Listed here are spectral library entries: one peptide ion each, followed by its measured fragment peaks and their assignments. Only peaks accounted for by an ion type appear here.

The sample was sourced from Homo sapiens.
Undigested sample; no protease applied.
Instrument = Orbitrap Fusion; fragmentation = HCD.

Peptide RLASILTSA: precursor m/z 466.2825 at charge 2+
- 86.0963 (100) = imm L/I
- 90.0548 (10) = y1
- 112.0867 (3) = imm R-NH3
- 159.0763 (9) = y2-H2O
- 161.0920 (9) = TS-CO internal
- 171.0764 (8) = TS-H2O internal
- 177.0869 (72) = y2
- 187.1441 (3) = LT-CO internal
- 189.0869 (17) = TS internal
- 197.1284 (5) = LT-H2O internal
- 215.1391 (4) = LT internal
- 253.1661 (3) = b2-NH3
- 260.1242 (4) = y3-H2O
- 278.1348 (22) = y3
- 327.7186 (4) = b6^2+
- 369.2369 (14) = b7-H2O^2+
- 378.2425 (14) = b7^2+
- 391.2188 (4) = y4
- 400.2667 (6) = a4
- 410.2506 (6) = b4-H2O
- 411.2355 (5) = b4-NH3
- 412.7533 (49) = b8-H2O^2+
- 421.7584 (4) = b8^2+
- 428.2613 (24) = b4
- 457.2758 (29) = precursor-H2O^2+
- 513.3505 (44) = a5
- 523.3307 (3) = b5-H2O
- 541.3453 (64) = b5
- 626.4346 (32) = a6
- 654.4293 (81) = b6
- 727.4818 (12) = a7
- 737.4656 (30) = b7-H2O
- 755.4760 (71) = b7
- 824.4967 (4) = b8-H2O
- 842.5064 (5) = b8
Match confidence: 99%

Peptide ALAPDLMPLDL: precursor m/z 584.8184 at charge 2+
- 86.0962 (51) = imm L/I
- 104.0527 (5) = imm M
- 132.1017 (38) = y1
- 157.1334 (26) = a2
- 169.0973 (3) = AP internal
- 183.1491 (27) = PL-CO internal
- 185.0922 (3) = PD-CO internal
- 185.1284 (35) = b2
- 211.1441 (18) = PL internal
- 213.0869 (35) = PD internal
- 229.1181 (12) = y2-H2O
- 247.1288 (42) = y2
- 256.1655 (17) = b3
- 284.1244 (9) = APD internal
- 326.1710 (78) = PDL internal
- 397.2082 (10) = LAPD internal
- 439.2547 (4) = y4-H2O
- 457.2107 (21) = PDLM internal
- 457.2655 (100) = y4
- 468.2454 (5) = b5
- 553.3352 (6) = a6
- 554.2636 (4) = PDLMP internal
- 581.3298 (42) = b6
- 588.3064 (40) = y5
- 667.3476 (5) = PDLMPL internal
- 684.3743 (13) = a7
- 694.3579 (4) = b7-H2O
- 712.3693 (98) = b7
- 913.4682 (23) = y8
- 922.5043 (25) = b9
- 984.5072 (4) = y9
- 1037.5312 (31) = b10
Match confidence: 99%

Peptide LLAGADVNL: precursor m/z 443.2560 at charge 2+
- 86.0962 (100) = imm L/I
- 87.0551 (14) = imm N
- 88.0391 (3) = imm D
- 101.0708 (3) = AG-CO internal
- 129.0657 (8) = AG internal
- 132.1017 (28) = y1
- 157.1335 (3) = LA-CO internal
- 185.1283 (5) = LA internal
- 187.1076 (10) = DV-CO internal
- 199.1804 (37) = a2
- 200.1030 (7) = AGA internal
- 214.1187 (3) = VN internal
- 215.1026 (4) = DV internal
- 227.1754 (29) = b2
- 229.1182 (11) = y2-NH3
- 242.1499 (4) = LAG internal
- 244.0927 (9) = GAD internal
- 246.1448 (12) = y2
- 298.2126 (6) = b3
- 313.1870 (4) = LAGA internal
- 315.1300 (23) = AGAD internal
- 328.1866 (3) = y3-NH3
- 343.1614 (3) = GADV internal
- 355.2342 (3) = b4
- 398.2762 (3) = a5
- 426.2711 (8) = b5
- 434.7432 (4) = precursor-NH3^2+
- 523.2876 (3) = b6-H2O
- 541.2982 (27) = b6
- 612.3717 (3) = a7
- 640.3666 (12) = b7
- 642.3101 (5) = y7-NH3
- 659.3354 (13) = y7
- 737.3837 (4) = b8-NH3
- 754.4085 (17) = b8
Match confidence: 99%